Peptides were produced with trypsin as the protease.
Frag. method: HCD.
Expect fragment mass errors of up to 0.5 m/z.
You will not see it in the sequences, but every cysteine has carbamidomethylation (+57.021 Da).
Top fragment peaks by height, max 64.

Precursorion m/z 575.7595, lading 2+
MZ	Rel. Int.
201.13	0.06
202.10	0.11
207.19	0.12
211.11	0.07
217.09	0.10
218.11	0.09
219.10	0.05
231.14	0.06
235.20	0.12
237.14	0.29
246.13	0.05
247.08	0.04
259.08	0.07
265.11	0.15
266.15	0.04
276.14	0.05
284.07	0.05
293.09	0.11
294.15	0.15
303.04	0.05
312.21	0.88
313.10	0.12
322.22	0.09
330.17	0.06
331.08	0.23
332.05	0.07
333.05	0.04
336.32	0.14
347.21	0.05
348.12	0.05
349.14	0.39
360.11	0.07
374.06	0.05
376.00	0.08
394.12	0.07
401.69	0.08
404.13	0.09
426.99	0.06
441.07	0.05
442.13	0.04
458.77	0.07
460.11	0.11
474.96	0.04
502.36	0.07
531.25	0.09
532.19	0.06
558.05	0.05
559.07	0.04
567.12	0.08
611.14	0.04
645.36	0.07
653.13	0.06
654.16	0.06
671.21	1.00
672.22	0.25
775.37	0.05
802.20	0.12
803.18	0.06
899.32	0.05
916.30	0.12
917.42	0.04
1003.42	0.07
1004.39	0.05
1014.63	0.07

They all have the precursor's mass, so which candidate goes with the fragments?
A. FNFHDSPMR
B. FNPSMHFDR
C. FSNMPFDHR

Answer: C (FSNMPFDHR). b and y ions matched to peaks: 4 for A, 2 for B and 12 for C.

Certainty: 99%
Fragment annotation: a2+ at 207.19, b2-H2O+ at 217.09, b2+ at 235.20, y2-H2O+ at 294.15, y2+ at 312.21, b3-H2O+ at 331.08, y5++ at 336.32, b3+ at 349.14, y5-NH3+ at 654.16, y5+ at 671.21, y5+ M+1 at 672.22, y6+ at 802.20, y6+ M+1 at 803.18, y7-NH3+ at 899.32, y7+ at 916.30, y7+ M+1 at 917.42, y8+ at 1003.42, y8+ M+1 at 1004.39